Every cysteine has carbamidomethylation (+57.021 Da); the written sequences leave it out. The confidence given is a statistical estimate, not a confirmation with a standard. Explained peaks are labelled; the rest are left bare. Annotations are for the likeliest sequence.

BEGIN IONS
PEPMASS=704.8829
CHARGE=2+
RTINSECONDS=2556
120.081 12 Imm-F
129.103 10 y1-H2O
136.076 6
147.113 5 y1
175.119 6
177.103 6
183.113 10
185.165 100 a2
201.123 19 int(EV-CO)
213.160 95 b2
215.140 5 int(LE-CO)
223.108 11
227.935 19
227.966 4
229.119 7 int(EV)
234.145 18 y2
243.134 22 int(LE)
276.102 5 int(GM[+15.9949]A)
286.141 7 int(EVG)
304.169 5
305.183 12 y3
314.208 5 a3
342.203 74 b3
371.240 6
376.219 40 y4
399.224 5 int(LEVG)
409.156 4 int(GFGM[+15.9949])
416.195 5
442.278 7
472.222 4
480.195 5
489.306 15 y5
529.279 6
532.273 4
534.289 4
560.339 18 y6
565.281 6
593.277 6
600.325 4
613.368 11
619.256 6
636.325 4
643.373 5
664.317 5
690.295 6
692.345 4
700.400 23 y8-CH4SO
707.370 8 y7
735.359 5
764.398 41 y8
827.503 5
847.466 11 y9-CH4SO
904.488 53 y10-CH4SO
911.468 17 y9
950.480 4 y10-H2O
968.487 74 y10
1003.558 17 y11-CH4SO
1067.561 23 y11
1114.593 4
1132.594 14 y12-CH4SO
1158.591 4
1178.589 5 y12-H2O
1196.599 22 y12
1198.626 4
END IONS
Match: VLEVGFGM[+15.9949]AIAASK
Confidence in the match: 0.99
Precursor error: +5.7 ppm
Backbone bonds with an ion: 12 of 13
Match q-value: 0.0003
Neutral mass: 1407.751 Da
Residues the ladder does not order: V1-L2

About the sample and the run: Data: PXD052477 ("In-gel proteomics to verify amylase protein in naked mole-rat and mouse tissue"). Organisms in this study: Mus musculus and Heterocephalus glaber. Sample details: extract: in-gel tryptic digest. Digestion of the proteins employed trypsin. MS/MS on Orbitrap Exploris 480, fragmentation by HCD.